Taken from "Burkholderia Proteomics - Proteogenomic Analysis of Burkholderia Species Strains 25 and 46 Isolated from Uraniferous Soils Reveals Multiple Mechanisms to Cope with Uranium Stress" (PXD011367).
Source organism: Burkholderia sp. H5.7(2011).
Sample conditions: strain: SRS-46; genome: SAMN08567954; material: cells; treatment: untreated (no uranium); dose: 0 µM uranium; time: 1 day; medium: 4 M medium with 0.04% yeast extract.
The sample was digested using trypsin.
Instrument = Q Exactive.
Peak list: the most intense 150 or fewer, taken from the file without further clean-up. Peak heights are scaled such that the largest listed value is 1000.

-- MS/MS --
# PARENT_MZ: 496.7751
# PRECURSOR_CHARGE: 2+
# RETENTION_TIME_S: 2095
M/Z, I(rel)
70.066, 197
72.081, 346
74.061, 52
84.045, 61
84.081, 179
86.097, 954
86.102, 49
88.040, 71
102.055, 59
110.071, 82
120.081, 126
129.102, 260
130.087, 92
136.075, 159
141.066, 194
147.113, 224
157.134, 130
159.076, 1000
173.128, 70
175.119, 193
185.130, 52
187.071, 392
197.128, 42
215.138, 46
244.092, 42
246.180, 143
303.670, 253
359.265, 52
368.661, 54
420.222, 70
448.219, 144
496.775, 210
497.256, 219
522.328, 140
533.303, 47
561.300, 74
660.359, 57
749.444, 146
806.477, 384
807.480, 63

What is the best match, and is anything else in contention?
{"DAGGGLYIVK": "99%"}

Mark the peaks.
a2 159.076, immonium L/I 86.097, b2 187.071, y8 806.477, immonium V 72.081, y1-H2O 129.102, y1 147.113, precursor 2+ 496.775, immonium K-NH3 84.081, immonium Y 136.075, y2 246.180, y4 522.328, y1-NH3 130.087, a1 88.040, y8 isotope 807.480, y3 359.265, b3 244.092

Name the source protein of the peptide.
Probable potassium transport system protein Kup (kup, A0AAE8NM69, Burkholderia cepacia), residues 581 to 590.